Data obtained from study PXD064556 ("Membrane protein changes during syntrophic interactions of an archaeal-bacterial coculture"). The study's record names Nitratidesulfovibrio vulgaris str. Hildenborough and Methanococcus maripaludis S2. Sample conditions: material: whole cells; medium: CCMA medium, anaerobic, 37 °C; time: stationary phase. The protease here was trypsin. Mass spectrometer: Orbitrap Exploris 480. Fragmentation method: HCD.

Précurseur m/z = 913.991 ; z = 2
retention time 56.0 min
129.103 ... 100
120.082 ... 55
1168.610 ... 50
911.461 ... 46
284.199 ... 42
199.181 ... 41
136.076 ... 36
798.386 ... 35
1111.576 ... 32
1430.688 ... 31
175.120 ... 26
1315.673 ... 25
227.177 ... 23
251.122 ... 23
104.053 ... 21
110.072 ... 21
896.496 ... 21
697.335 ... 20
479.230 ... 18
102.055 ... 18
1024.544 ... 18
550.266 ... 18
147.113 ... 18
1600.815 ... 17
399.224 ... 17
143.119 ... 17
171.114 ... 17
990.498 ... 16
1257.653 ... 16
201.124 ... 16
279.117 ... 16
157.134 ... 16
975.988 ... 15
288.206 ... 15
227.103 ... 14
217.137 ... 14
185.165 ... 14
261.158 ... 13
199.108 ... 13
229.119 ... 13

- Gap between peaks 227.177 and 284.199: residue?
  The gap comes to 57.022. The residue that fits is glycine (G), residue mass 57.021.

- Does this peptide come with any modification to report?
  No.

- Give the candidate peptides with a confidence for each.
  ILGLDFGSILTFASMGGK - 0.99

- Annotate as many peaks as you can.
  immonium M	104.053
immonium F	120.082
y1-H2O	129.103
LG-CO internal	143.119
y1	147.113
LG internal	171.114
a2	199.181
SI internal	201.124
b2	227.177
LD internal	229.119
y3	261.158
b3	284.199
LGLD internal	399.224
y5	479.230
y6	550.266
y7	697.335
y8	798.386
y9	911.461
y10	1024.544
y11	1111.576
y12	1168.610
y13	1315.673
y14	1430.688
y16	1600.815